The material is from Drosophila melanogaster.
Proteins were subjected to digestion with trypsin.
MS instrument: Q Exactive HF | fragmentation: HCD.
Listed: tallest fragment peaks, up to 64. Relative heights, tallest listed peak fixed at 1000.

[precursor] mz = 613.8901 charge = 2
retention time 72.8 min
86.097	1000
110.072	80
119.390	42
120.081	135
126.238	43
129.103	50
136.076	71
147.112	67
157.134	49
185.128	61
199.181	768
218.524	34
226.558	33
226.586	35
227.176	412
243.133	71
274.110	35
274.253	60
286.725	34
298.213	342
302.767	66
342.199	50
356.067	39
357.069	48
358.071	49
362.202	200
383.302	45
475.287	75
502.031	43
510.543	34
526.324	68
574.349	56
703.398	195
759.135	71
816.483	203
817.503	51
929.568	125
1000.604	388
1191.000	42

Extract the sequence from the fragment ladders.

Precursor m/z 613.8901 at 2+ works out to 1225.766 Da neutral mass.

Stepping through the y ions from the C-terminus, beginning from water plus a proton (19.018):
y1 147.112: +128.094 = K
y3 362.202: +215.090 = maybe N + T, or Q + S; order not shown
y4 475.287: +113.085 = L/I
y5 574.349: +99.062 = V
y6 703.398: +129.049 = E
y7 816.483: +113.085 = L/I
y8 929.568: +113.085 = L/I
y9 1000.604: +71.036 = A
How far from the last y ion to MH+? 226.17 = perhaps L/I + L/I

b ladder, starting at 1.007 for a proton, read from the N-terminus:
b2 227.176: +226.169 = perhaps L/I + L/I
b3 298.213: +71.037 = A

From these steps alone: [226.169]ALLEVL[215.090]K. I and L are not distinguished.

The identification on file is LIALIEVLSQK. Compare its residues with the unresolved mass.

Gap 226.169 -> LI (226.168)
Gap 215.090 -> SQ (215.091)
Total: 1225.765 Da calculated, 1225.766 Da from the precursor.

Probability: 99%
Assigned peaks: imm L/I 86.097; a2 199.181; b2 227.176; y9 1000.604; b3 298.213; y7 816.483; y3 362.202; y6 703.398; y8 929.568; y4 475.287; IE internal 243.133; y1 147.112; IA internal 185.128; y5 574.349; y1-H2O 129.103; IEV internal 342.199; IA-CO internal 157.134